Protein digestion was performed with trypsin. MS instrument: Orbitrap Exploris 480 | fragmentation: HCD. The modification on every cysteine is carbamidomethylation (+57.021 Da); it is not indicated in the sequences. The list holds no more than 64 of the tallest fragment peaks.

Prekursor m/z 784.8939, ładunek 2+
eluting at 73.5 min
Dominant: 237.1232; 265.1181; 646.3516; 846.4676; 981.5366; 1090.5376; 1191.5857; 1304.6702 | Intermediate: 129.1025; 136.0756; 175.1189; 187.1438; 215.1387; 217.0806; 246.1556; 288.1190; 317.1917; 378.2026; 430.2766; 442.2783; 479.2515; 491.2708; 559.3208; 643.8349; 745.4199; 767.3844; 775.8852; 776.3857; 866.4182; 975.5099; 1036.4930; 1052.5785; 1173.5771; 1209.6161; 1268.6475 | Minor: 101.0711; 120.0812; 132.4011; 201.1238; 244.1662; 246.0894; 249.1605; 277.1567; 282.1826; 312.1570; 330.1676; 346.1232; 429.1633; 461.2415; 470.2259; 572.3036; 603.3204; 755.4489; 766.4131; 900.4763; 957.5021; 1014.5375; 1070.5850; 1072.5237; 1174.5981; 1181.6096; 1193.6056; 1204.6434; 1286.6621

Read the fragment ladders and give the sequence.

Given a precursor m/z of 784.8939 and a charge of 2+, the neutral mass equals 1567.773 Da.

y series, C-terminal end first, starting from the mass of water plus a proton (19.018):
y1 175.1189: +156.1011 = R
y2 246.1556: +71.0367 = A
y3 317.1917: +71.0361 = A
y4 430.2766: +113.0849 = L/I
y5 559.3208: +129.0442 = E
y6 646.3516: +87.0308 = S
y7 745.4199: +99.0683 = V
y8 846.4676: +101.0477 = T
y9 975.5099: +129.0423 = E
y10 1090.5376: +115.0277 = D
y11 1191.5857: +101.0481 = T
y12 1304.6702: +113.0845 = L/I
Subtract the last y ion from the whole peptide (MH+): 264.11 = tentatively T + Y, order unknown

Here is the b series, read from the N-terminus and starting from a proton (1.007):
b2 265.1181: +264.1108 = tentatively T + Y, order unknown
b3 378.2026: +113.0845 = L/I
b4 479.2515: +101.0489 = T

Reading, N- to C-terminus: [264.1108]LTDETVSELAAR (unresolved stretches are given as masses). Read L as L or I.

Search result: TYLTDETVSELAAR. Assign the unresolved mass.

Gap 264.1108 -> TY (264.111)
Calculated mass 1567.773 Da; observed 1567.773 Da.

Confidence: secure
Fragment annotation: 136.08: imm(Y), 175.12: y1, 187.14: int(LT-CO), 201.12: int(TV), 215.14: int(LT), 217.08: int(TD), 237.12: a2, 246.16: y2, 249.16: int(YL-CO), 265.12: b2, 277.16: int(YL), 312.16: int(LTD-H2O), 317.19: y3, 330.17: int(LTD), 346.12: int(TDE), 378.20: b3, 430.28: y4, 461.24: b4-H2O, 479.25: b4, 559.32: y5, 643.83: y12-H2O++, 646.35: y6, 745.42: y7, 775.89: p-H2O++, 776.39: p-NH3++, 846.47: y8, 957.50: y9-H2O, 975.51: y9, 1072.52: y10-H2O, 1090.54: y10, 1173.58: y11-H2O, 1191.59: y11, 1286.66: y12-H2O, 1304.67: y12